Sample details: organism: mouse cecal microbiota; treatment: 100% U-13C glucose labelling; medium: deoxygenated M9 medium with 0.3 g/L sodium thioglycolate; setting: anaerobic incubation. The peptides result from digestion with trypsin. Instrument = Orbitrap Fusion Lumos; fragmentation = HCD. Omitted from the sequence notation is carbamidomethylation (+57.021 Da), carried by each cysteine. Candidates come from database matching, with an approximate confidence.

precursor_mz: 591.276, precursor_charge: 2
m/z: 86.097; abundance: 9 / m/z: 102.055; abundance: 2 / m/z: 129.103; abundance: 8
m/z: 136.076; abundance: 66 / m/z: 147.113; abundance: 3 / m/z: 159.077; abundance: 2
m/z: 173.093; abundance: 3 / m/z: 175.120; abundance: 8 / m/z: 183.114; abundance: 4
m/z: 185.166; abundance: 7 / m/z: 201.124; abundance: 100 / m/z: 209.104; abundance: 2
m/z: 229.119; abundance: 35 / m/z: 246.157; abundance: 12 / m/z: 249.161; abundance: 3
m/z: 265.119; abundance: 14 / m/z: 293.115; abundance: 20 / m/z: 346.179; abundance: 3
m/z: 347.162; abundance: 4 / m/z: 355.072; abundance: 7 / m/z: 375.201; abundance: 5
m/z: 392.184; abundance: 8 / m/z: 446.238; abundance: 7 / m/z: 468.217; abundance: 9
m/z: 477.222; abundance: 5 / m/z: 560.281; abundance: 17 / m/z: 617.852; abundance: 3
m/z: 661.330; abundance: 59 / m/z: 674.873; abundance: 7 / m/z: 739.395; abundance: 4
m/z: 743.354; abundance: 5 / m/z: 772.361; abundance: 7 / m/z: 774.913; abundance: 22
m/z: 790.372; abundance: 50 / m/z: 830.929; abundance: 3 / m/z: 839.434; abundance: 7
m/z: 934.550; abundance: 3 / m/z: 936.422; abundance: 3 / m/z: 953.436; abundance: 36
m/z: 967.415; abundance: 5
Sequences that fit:
#1 DLYETNAEAR 0.99
Mods: none | Monoisotopic mass: 1180.5360 Da | Bond coverage: 8 of 9 | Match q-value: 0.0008 | Order not shown by the fragments: D1-L2
Ions assigned:
175.120,y1
246.157,y2
375.201,y3
446.238,y4
560.281,y5
661.330,y6
790.372,y7
953.436,y8
477.222,y8++
229.119,b2
392.184,b3
772.361,y7-H2O
468.217,y8-H2O++
201.124,a2
265.119,internal-YE-CO
293.115,internal-YE
86.097,L/I immonium
102.055,E immonium
136.076,Y immonium